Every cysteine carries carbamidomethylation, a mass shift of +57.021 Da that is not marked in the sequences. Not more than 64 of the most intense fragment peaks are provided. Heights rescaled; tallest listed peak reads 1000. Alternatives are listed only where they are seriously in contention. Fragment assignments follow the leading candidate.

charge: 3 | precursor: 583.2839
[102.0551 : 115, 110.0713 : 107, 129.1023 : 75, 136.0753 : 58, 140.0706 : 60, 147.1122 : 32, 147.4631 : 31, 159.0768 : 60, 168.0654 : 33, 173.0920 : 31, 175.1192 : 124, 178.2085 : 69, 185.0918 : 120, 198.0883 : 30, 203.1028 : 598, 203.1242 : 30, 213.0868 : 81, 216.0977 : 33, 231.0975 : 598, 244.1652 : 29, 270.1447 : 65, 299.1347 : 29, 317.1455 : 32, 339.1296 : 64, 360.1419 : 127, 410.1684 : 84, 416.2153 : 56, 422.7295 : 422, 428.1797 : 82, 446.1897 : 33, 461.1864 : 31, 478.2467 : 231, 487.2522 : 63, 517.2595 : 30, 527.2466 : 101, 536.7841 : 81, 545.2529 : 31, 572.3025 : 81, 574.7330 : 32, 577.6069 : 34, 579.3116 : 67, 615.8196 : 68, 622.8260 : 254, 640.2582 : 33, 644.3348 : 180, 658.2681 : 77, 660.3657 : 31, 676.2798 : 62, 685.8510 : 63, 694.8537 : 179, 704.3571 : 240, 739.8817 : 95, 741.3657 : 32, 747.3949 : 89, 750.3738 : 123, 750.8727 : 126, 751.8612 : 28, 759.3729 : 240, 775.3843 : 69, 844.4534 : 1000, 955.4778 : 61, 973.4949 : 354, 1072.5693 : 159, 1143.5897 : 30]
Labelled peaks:
y1+	175.12
y5+	660.37
y6+	747.39
y7+	844.45
y7++	422.73
y8+	973.49
y8++	487.25
y9+	1072.57
y9++	536.78
y10+	1143.59
y10++	572.30
y11++	615.82
y12++	644.33
y13++	694.85
y14++	759.37
b2+	231.10
b3+	360.14
b4+	461.19
b7+	676.28
y8-H2O+	955.48
y8-H2O++	478.25
y13-H2O++	685.85
y14-H2O++	750.37
y14-NH3++	750.87
b2-H2O+	213.09
b7-H2O+	658.27
a2+	203.10
precursor-NH3+++	577.61
int. TG	159.08
int. PS	185.09
int. GSA-H2O	198.09
int. GSA	216.10
int. TGSA	317.15
immonium E	102.06
Putative peptide: TEETGSAVEPSDEIKR - 0.99
Chemical formula: C71H118N20O31 | Bonds covered: 11 of 15 | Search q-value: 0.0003 | Precursor neutral mass: 1746.830 Da | Residues the ladder does not order: T1-E2, D12-K15

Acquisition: Sample conditions: run type: standard; material: synthetic tryptic peptide pool. The instrument was Orbitrap Fusion ETD, and the fragmentation method was HCD. No biological sample was used; the peptides were synthesised.